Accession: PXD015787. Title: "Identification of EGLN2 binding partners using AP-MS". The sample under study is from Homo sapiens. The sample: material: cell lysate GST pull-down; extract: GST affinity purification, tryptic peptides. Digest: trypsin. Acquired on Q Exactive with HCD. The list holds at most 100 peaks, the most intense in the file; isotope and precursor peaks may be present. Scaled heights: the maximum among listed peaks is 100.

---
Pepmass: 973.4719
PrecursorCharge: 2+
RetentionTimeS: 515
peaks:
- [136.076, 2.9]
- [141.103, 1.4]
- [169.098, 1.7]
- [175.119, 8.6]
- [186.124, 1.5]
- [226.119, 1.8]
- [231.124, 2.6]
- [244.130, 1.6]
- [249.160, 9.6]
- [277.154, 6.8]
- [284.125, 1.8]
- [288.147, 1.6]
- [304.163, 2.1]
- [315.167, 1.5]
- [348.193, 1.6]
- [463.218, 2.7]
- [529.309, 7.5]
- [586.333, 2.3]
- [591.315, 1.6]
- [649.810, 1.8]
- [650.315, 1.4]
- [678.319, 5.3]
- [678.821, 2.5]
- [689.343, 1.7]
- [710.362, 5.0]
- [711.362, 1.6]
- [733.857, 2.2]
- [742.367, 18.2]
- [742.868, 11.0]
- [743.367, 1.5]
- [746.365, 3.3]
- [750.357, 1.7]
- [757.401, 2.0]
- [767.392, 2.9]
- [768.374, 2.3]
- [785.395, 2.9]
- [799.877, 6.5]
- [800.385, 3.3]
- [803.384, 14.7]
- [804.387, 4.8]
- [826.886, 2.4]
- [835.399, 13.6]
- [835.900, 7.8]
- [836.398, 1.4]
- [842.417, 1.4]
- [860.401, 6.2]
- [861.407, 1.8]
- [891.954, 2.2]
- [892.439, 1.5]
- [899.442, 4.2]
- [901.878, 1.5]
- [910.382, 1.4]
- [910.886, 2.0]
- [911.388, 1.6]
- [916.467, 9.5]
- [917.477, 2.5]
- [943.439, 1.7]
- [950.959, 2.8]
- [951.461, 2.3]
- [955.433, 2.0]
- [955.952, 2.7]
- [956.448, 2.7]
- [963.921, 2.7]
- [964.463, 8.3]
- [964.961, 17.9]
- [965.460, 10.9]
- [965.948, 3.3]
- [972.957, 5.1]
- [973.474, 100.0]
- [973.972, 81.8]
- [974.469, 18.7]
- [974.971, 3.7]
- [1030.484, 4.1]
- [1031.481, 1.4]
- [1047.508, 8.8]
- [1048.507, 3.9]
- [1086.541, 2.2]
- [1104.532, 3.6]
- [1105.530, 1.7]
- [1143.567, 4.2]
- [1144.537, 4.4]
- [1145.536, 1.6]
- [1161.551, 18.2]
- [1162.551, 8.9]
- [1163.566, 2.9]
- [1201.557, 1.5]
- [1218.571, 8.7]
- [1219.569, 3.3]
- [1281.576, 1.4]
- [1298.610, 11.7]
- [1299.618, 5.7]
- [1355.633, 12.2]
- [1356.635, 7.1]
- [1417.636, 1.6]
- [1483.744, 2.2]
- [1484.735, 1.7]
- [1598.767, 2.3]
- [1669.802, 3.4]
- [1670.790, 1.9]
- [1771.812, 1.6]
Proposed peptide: YIADK[+57.0215]HNMLGGC[+57.0215]PKER (confidence 50%); alternatively YIADKH[+57.0215]NMLGGC[+57.0215]PKER (confidence 20%); alternatively something unlisted (confidence 30%)
Neutral mass: 1944.929 Da
Peak identities under the best match:
- Y immonium, 136.076
- y(1)+, 175.119
- a(2)+, 249.160
- b(2)+, 277.154
- y(2)+, 304.163
- b(3)+, 348.193
- b(4)+, 463.218
- y(4)+, 529.309
- y(11)++, 649.810
- y(11)++ isotope, 650.315
- y(5)+, 689.343
- y(12)-NH3++, 733.857
- y(12)++, 742.367
- y(12)++ isotope, 742.868
- y(12)++ 2nd isotope, 743.367
- y(6)+, 746.365
- a(6)+, 757.401
- b(6)-H2O+, 767.392
- b(6)-NH3+, 768.374
- b(6)+, 785.395
- y(13)++, 799.877
- y(13)++ isotope, 800.385
- y(7)+, 803.384
- y(7)+ isotope, 804.387
- y(14)-NH3++, 826.886
- y(14)++, 835.399
- y(14)++ isotope, 835.900
- y(14)++ 2nd isotope, 836.398
- y(15)++, 891.954
- b(7)+, 899.442
- y(8)+, 916.467
- y(8)+ isotope, 917.477
- p-H2O++, 964.463
- p-NH3++, 964.961
- p-NH3++ isotope, 965.460
- p++, 973.474
- p++ isotope, 973.972
- p++ 2nd isotope, 974.469
- p++ 3rd isotope, 974.971
- b(8)+, 1030.484
- b(8)+ isotope, 1031.481
- y(9)+, 1047.508
- y(9)+ isotope, 1048.507
- b(9)+, 1143.567
- y(10)-NH3+, 1144.537
- y(10)-NH3+ isotope, 1145.536
- y(10)+, 1161.551
- y(10)+ isotope, 1162.551
- y(11)-NH3+, 1281.576
- y(11)+, 1298.610
- y(11)+ isotope, 1299.618
- b(12)+, 1417.636
- y(12)+, 1483.744
- y(12)+ isotope, 1484.735
- y(13)+, 1598.767
- y(14)+, 1669.802
- b(15)+, 1771.812